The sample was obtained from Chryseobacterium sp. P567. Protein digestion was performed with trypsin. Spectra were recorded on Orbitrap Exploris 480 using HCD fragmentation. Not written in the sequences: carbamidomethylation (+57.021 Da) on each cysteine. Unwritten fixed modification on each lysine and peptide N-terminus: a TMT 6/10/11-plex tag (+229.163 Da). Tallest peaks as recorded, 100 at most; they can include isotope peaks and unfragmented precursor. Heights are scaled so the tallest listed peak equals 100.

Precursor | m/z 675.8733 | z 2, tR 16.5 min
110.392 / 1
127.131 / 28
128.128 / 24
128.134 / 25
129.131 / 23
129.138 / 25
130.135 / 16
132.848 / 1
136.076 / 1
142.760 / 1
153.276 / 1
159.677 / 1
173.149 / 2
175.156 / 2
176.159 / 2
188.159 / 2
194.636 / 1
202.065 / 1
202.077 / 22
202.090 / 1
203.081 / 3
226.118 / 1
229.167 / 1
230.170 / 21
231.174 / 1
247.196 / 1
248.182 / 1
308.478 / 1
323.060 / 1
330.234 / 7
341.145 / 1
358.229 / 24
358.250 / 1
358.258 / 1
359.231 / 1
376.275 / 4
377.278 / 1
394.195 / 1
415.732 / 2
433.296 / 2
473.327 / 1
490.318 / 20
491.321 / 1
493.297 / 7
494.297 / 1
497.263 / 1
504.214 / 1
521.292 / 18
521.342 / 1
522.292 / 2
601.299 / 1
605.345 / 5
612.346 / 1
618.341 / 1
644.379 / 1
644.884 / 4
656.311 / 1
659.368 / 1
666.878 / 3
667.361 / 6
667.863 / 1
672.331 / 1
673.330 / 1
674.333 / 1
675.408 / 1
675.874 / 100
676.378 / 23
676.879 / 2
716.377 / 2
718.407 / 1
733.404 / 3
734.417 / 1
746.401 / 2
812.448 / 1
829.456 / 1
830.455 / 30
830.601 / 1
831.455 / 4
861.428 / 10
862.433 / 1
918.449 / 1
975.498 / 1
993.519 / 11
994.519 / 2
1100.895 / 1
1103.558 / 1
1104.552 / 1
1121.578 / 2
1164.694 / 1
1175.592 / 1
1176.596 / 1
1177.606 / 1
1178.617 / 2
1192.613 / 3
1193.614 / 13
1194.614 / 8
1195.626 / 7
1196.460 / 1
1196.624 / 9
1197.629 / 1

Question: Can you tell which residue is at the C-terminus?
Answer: It is lysine (K).

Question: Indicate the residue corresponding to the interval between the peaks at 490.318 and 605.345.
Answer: The residue matching the gap of 115.027 is aspartate (D), residue mass 115.027.

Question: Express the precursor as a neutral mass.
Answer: From (m/z − 1.00728) × 2 we get 1349.732 Da.

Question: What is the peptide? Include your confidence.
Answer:
* QYPQDGGK 0.99

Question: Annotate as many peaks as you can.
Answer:
* 127.131 = reporter ion
* 128.128 = reporter ion
* 128.134 = reporter ion
* 129.131 = reporter ion
* 129.138 = reporter ion
* 130.135 = reporter ion
* 136.076 = imm. Y
* 226.118 = internal PQ
* 230.170 = cleaved tag
* 231.174 = cleaved tag 13C
* 330.234 = a1
* 341.145 = internal PQD
* 358.229 = b1
* 359.231 = b1 13C
* 376.275 = y1
* 377.278 = y1 13C
* 415.732 = y6²⁺
* 433.296 = y2
* 490.318 = y3
* 491.321 = y3 13C
* 493.297 = a2
* 494.297 = a2 13C
* 497.263 = y7²⁺
* 521.292 = b2
* 522.292 = b2 13C
* 605.345 = y4
* 618.341 = b3
* 667.361 = precursor-NH3²⁺
* 667.863 = precursor-NH3²⁺ 13C
* 675.874 = precursor²⁺
* 676.378 = precursor²⁺ 13C
* 676.879 = precursor²⁺ 13C2
* 716.377 = y5-NH3
* 718.407 = a4
* 733.404 = y5
* 746.401 = b4
* 812.448 = y6-H2O
* 830.455 = y6
* 831.455 = y6 13C
* 861.428 = b5
* 862.433 = b5 13C
* 918.449 = b6
* 993.519 = y7
* 994.519 = y7 13C

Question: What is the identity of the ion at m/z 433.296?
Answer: At m/z 433.296 the ion is y2, which denotes the last 2 residues (GK), charge 1+.

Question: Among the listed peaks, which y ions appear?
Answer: y1, y2, y3, y4, y5, y6 and y7.